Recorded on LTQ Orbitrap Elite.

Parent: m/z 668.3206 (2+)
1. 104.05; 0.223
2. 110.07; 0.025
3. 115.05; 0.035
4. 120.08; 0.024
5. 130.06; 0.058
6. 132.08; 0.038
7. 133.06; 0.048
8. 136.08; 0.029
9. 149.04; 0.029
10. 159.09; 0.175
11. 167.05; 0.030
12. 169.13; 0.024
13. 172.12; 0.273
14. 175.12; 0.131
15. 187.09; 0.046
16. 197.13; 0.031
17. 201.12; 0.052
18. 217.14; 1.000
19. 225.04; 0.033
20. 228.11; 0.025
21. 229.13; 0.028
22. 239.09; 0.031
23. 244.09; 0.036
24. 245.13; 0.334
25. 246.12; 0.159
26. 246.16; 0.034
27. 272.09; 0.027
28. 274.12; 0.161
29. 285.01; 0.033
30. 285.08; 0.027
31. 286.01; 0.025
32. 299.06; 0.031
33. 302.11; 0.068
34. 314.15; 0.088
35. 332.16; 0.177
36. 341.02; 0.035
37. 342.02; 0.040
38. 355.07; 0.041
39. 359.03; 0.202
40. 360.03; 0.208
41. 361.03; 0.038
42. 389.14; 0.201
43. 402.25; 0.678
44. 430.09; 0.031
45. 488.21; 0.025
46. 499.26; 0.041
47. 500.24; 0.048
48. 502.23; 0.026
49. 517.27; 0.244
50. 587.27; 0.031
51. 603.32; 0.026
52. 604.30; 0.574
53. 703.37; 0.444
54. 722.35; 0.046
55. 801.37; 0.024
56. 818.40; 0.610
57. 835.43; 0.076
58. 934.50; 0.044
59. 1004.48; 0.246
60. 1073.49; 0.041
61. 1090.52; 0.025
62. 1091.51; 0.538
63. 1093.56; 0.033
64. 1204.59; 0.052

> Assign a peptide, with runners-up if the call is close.
  MLSWDVSN[Deamidated]GVAR	firm

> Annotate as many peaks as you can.
217.14 a2+; 402.25 y4+; 818.40 y8+; 604.30 y6+; 1091.51 y10+; 703.37 y7+; 245.13 b2+; 1004.48 y9+; 517.27 y5+; 104.05 M immonium; 389.14 int(SWD); 332.16 b3+; 159.09 W immonium; 274.12 int(SW); 246.12 int(SW-CO); 175.12 y1+; 314.15 b3-H2O+; 302.11 int(WD); 1204.59 y11+; 201.12 int(LS); 246.16 y2+; 587.27 y6-NH3+; 229.13 y2-NH3+; 502.23 int(LSWD); 488.21 int(SWDV)